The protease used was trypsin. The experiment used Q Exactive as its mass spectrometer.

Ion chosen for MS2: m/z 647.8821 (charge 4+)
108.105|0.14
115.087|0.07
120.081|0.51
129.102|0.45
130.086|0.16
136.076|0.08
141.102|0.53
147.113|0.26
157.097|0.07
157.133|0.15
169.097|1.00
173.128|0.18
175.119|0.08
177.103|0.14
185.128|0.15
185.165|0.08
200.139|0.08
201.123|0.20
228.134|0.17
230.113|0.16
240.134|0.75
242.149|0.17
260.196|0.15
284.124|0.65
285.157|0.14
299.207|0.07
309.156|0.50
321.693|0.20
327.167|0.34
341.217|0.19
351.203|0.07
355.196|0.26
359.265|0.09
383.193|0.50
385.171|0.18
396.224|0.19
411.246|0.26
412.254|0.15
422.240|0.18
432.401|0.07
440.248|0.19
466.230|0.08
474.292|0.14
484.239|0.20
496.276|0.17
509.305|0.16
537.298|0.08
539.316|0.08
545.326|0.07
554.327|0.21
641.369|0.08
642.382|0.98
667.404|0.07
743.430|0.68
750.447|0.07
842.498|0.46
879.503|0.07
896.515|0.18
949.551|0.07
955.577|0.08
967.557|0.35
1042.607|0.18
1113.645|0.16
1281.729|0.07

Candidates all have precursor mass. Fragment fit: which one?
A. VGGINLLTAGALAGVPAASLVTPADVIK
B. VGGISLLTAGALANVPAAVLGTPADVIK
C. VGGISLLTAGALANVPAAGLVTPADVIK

Which one? A, VGGINLLTAGALAGVPAASLVTPADVIK. Match counts for b and y ions: 19 for A, 9 for B and 11 for C.

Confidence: 99%
Assignments: y1 +K = 147.113 | y2 +I = 260.196 | y3 +V = 359.265 | y4 +D = 474.292 | y5 +A = 545.326 | y6 +P = 642.382 | y6++ = 321.693 | y7 +T = 743.430 | y8 +V = 842.498 | y9 +L = 955.577 | y10 +S = 1042.607 | y11 +A = 1113.645 | y13 +PA = 1281.729 | y13++ = 641.369 | b2 +VG = 157.097 | b6 = 554.327 | b7 +L = 667.404 | b10 +TAG = 896.515 | b11 +A = 967.557 | y1-NH3 = 130.086 | b6-NH3 = 537.298 | b8-H2O = 750.447 | b10-NH3 = 879.503 | b11-H2O = 949.551 | a2 = 129.102 | int. GGI = 228.134 | int. TAG = 230.113 | int. PAA = 240.134 | int. GAL = 242.149 | int. PAD = 284.124 | int. GIN = 285.157 | int. PAAS = 327.167 | int. INL = 341.217 | int. PADV = 383.193 | int. TPAD = 385.171 | int. PAASL = 440.248 | int. PADVI = 496.276 | int. PAASLV = 539.316